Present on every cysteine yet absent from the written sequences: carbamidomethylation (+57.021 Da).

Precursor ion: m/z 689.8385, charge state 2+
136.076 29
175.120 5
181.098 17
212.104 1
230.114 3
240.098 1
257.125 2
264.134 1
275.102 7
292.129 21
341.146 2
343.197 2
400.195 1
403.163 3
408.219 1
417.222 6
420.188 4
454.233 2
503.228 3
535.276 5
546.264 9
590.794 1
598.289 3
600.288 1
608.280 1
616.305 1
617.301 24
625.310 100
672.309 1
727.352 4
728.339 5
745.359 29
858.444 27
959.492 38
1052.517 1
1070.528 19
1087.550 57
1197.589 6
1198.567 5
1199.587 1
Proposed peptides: {"YQQTLQAENQR": 0.99}
Modifications: none | Elemental formula: C57H91N19O21 | Precursor mass error: -0.9 ppm | Intensity explained: 69% | Cleavages seen: 8 of 10 | Measured neutral mass: 1377.662 Da | Residues the ladder does not order: Y1-Q2, N9-Q10
Fragment annotation:
136.076 29 immonium Y
175.120 5 y1
181.098 17 none
212.104 1 internal-QT-H2O
230.114 3 internal-QT
240.098 1 none
257.125 2 internal-QQ
264.134 1 a2
275.102 7 b2-NH3
292.129 21 b2
341.146 2 none
343.197 2 internal-QTL
400.195 1 y3-NH3
403.163 3 b3-NH3
408.219 1 none
417.222 6 y3
420.188 4 b3
454.233 2 none
503.228 3 b4-H2O
535.276 5 y9-H2O++
546.264 9 y4
590.794 1 none
598.289 3 none
600.288 1 none
608.280 1 none
616.305 1 b5-H2O
617.301 24 y5
625.310 100 none
672.309 1 none
727.352 4 y6-H2O
728.339 5 y6-NH3
745.359 29 y6
858.444 27 y7
959.492 38 y8
1052.517 1 none
1070.528 19 y9-NH3
1087.550 57 y9
1197.589 6 y10-H2O
1198.567 5 none
1199.587 1 none

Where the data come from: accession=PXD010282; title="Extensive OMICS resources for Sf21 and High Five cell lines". Species in the dataset: Spodoptera frugiperda and Trichoplusia ni. Sample details: strain: High Five; material: cells; extract: tryptic peptides, high pH reversed-phase prefractionated; method: MaxQuant Andromeda peak list, HCD FTMS. Cleavage enzyme: trypsin. Fragment m/z values are singly charged equivalents where a charge could be assigned, and as recorded otherwise.